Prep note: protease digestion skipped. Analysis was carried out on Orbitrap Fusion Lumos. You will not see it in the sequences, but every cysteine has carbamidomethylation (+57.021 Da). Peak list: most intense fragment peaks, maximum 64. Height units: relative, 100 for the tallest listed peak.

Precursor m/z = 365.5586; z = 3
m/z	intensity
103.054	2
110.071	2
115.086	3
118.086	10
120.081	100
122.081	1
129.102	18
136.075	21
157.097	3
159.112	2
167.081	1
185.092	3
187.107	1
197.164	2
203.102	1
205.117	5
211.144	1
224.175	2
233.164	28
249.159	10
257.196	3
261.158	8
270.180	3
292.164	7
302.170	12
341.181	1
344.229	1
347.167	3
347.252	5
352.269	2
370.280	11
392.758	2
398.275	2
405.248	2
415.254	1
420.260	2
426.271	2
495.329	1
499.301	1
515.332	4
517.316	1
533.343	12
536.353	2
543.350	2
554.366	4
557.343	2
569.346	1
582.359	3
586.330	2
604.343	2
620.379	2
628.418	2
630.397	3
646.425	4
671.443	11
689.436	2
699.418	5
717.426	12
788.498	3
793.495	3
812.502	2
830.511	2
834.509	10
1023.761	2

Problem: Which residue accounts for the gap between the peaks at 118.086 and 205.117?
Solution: Difference 87.031, in line with serine (S) (residue mass 87.032).

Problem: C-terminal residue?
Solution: Valine, written V.

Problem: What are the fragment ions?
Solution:
imm F: 120.081
a2: 233.164
imm Y: 136.075
internal LYKK: 533.343
y3: 302.170
y6: 671.443
internal KKL: 370.280
y1: 118.086
y7: 834.509
b2: 261.158
internal YK: 292.164
y2: 205.117
internal PS: 185.092
internal KK: 257.196
internal PS-CO: 157.097
b6: 793.495
internal YKK: 420.260
internal LYK: 405.248
internal KLPS: 426.271
y5: 543.350
y4: 415.254
internal PS-H2O: 167.081
y2-H2O: 187.107
internal LP: 211.144

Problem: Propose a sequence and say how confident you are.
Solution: FLYKKLPSV
Assignment confidence: confident

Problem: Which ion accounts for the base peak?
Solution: The annotation at m/z 120.081 is imm F, which stands for the immonium ion of phenylalanine.

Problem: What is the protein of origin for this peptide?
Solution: Ragulator complex protein LAMTOR3 (LAMTOR3, Q9UHA4, Homo sapiens), residues 8 to 16.